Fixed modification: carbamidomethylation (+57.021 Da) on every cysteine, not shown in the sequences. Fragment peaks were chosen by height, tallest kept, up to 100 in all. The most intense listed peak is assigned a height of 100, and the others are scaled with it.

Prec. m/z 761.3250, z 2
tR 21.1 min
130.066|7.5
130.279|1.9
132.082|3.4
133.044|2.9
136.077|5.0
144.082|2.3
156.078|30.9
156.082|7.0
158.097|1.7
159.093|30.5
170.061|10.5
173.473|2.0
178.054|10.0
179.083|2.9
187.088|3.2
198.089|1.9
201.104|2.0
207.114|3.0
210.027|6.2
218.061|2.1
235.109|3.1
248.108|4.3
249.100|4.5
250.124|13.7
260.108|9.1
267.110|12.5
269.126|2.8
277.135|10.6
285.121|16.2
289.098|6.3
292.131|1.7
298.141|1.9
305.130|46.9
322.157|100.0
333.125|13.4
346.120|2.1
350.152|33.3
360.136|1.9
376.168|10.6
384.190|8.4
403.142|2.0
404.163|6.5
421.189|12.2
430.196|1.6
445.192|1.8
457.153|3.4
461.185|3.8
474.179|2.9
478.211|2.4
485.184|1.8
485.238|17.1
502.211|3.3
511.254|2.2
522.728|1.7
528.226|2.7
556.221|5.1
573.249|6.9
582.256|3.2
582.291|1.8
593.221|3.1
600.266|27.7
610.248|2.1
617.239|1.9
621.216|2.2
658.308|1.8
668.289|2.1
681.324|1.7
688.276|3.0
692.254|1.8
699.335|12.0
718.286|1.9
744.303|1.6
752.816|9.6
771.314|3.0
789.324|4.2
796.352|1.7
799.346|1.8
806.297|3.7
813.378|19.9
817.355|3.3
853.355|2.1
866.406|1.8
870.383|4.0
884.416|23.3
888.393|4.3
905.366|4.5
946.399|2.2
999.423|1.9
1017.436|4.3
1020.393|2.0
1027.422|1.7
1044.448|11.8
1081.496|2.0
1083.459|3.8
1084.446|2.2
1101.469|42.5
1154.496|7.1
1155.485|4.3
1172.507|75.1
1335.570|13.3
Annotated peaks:
156.078  y1
285.121  y2
384.190  y3
485.238  y4
600.266  y5
699.335  y6
813.378  y7
884.416  y8
1044.448  y9
522.728  y9++
1101.469  y10
1172.507  y11
1335.570  y12
668.289  y12++
350.152  b2
421.189  b3
478.211  b4
267.110  y2-H2O
582.256  y5-H2O
681.324  y6-H2O
796.352  y7-NH3
866.406  y8-H2O
1027.422  y9-NH3
1083.459  y10-H2O
1084.446  y10-NH3
1154.496  y11-H2O
1155.485  y11-NH3
806.297  b7-NH3
905.366  b8-NH3
1020.393  b9-NH3
322.157  a2
752.816  precursor-NH3++
207.114  int YA-CO
218.061  int GC
235.109  int YA
289.098  int AGC
292.131  int YAG
346.120  int CAN
360.136  int AGCA
403.142  int GCAN
430.196  int NVDT
445.192  int CANV
133.044  Imm-C(cam)
136.077  Imm-Y
159.093  Imm-W
Putative IDs:
1. WYAGCANVDTVEH: 99%
Calculated monoisotopic mass: 1520.6354 Da
Share of listed intensity explained: 68%
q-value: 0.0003
Protein match: Serine hydroxymethyltransferase (glyA, A0A2C9CE24)
Residues: 60-72
Taxon: Kuenenia stuttgartiensis
Peptide ends: one end was not made by the enzyme

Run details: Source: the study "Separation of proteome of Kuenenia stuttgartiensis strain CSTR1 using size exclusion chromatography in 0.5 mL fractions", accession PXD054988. Derived from Candidatus Kuenenia stuttgartensis. Sample details: run type: fraction series; strain: CSTR1; material: cell extract; extract: size exclusion fraction F18 (0.5 mL); fraction: F18. Proteins were proteolysed with trypsin. Spectra were acquired by HCD fragmentation; the instrument was Orbitrap Fusion.